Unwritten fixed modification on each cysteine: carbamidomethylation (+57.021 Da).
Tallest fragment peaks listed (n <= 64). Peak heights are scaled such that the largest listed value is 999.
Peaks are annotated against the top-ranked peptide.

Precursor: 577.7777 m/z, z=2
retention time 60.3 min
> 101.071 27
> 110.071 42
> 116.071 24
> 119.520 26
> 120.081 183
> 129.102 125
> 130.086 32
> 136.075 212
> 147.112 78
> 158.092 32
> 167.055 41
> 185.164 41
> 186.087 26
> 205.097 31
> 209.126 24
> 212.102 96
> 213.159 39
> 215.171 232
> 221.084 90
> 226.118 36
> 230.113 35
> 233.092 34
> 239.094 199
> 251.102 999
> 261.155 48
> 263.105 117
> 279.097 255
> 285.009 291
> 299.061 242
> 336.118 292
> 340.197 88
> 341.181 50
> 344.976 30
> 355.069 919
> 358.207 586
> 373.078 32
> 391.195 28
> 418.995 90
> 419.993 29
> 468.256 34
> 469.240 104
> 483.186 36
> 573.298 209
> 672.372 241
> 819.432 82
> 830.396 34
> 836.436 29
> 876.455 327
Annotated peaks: 147.11 = y1 +K | 261.16 = y2 +N | 358.21 = y3 +P | 573.30 = y5 +SQ | 672.37 = y6 +V | 819.43 = y7 +F | 876.46 = y8 +G | 279.10 = b2 +DY | 336.12 = b3 +G | 483.19 = b4 +F | 129.10 = y1-H2O | 130.09 = y1-NH3 | 340.20 = y3-H2O | 341.18 = y3-NH3 | 468.26 = y4-H2O | 469.24 = y4-NH3 | 251.10 = a2 | 205.10 = internal-GF | 212.10 = internal-PN | 226.12 = internal-QP | 391.20 = internal-GFVS | 101.07 = imm(Q) | 120.08 = imm(F) | 136.08 = imm(Y)
Candidates:
1) DYGFVSQPNK (99%)
Modified residues: none
Molecular formula: C52H75N13O17
Cleavages seen: 7 of 9
Stretches of unproven order: D1-Y2, S6-Q7

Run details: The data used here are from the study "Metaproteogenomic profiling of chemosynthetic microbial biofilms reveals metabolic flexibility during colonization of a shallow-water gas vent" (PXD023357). Metaproteogenomic study of filamentous chemosynthetic microbial biofilms at a shallow-water CO2/H2S gas vent, comparing a young biofilm (grown 4 days on glass slides) with an established filament community on rocks. One sample of each stage was analysed by label-free metaproteomics, with metagenomes used for protein identification. Conditions of this sample: organism: microbial mat metagenome (Epsilon- and Gammaproteobacteria); material: filamentous microbial biofilm; setting: shallow-water marine gas vent, about 3 m depth; extract: total protein, Laemmli buffer and urea, in-gel trypsin digest; method: label-free nanoLC-MS/MS, C18, Q Exactive HF, data-dependent acquisition. Digestion of the proteins employed trypsin.